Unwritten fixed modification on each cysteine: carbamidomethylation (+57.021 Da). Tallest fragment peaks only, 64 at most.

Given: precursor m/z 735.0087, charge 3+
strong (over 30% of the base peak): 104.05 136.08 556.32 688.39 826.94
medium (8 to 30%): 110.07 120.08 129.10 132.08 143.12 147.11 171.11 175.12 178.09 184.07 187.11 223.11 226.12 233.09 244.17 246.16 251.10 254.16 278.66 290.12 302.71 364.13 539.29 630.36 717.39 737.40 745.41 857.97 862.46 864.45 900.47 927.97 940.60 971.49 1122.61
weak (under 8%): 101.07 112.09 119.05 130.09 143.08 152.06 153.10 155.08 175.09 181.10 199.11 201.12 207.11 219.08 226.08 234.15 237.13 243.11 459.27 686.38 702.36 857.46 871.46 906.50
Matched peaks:
104.05  imm M
112.09  imm R-NH3
136.08  imm Y
143.12  internal AV-CO
155.08  internal PG
171.11  internal AV
175.12  y1
219.08  internal SM
223.11  a2
233.09  b2-H2O
251.10  b2
254.16  internal PR
278.66  y5++
290.12  internal SMA
364.13  b3-H2O
459.27  y4
539.29  y5-NH3
556.32  y5
688.39  y13-H3PO4++
702.36  prec-H3PO4+++
745.41  y14-H3PO4++
826.94  y15-H3PO4++
857.46  y8
862.46  y16-H3PO4++
927.97  y17-H3PO4++
971.49  y18-H3PO4++
1122.61  y11-H3PO4
First choice: YSMAYNPRPVS(ph)MAVPGLNR, firm, 99%
Calculated mass: 2202.0115 Da
Matched intensity: 61%
Order not shown by the fragments: Y1-S2, M3-S11, M12-V14, G16-N18

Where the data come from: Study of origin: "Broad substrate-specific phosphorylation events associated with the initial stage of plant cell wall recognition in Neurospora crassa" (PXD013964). organism=Neurospora crassa. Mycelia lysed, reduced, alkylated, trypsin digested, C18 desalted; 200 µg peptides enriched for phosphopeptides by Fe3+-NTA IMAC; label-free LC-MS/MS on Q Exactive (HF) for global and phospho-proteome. Conditions of this sample: strain: FGSC 2489; genotype: wild type; medium: Vogel's salts, pre-grown on 2% sucrose; treatment: cellobiose; dose: 0.5%; time: 2 minute; extract: IMAC phosphopeptide enrichment.